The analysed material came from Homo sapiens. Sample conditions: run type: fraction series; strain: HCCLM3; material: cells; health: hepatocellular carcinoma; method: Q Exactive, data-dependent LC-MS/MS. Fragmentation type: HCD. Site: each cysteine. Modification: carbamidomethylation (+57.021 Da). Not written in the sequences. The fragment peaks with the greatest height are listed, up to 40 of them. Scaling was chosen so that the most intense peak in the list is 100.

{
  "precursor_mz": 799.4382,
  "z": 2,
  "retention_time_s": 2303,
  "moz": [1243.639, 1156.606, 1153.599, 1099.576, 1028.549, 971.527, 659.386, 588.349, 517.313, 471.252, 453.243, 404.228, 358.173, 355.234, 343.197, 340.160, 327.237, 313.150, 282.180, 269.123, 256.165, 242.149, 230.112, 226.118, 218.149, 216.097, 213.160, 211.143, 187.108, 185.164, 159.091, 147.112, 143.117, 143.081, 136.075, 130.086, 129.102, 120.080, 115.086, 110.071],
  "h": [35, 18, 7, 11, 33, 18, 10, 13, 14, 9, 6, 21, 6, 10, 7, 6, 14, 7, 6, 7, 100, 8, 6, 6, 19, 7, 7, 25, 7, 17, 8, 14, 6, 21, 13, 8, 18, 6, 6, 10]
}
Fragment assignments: {"115.086": "a2", "129.102": "y1-H2O", "130.086": "y1-NH3", "143.081": "b2", "147.112": "y1", "159.091": "imm W", "185.164": "internal LV-CO", "187.108": "internal VS", "213.160": "internal LV", "216.097": "internal SQ", "218.149": "y2", "226.118": "internal AGP", "256.165": "b3", "313.150": "internal PSQ", "327.237": "a4", "355.234": "b4", "358.173": "internal SQAA", "404.228": "y3", "517.313": "y4", "588.349": "y5", "659.386": "y6", "971.527": "y9", "1028.549": "y10", "1099.576": "y11", "1156.606": "y12", "1243.639": "y13"}
Candidate: AALVSGAGPSQAALWAK
Probability: 99%
Modified residues: none; Elemental formula: C72H116N20O21; Theoretical neutral mass: 1596.8624 Da; Mass error: -0.3 ppm; Share of listed intensity explained: 79%; Cleavages seen: 13 of 16; Protein: Nicotinate-nucleotide pyrophosphorylase [carboxylating] (QPRT, Q15274); Residues: 33-49; Residues whose order the peaks leave open: P9-Q11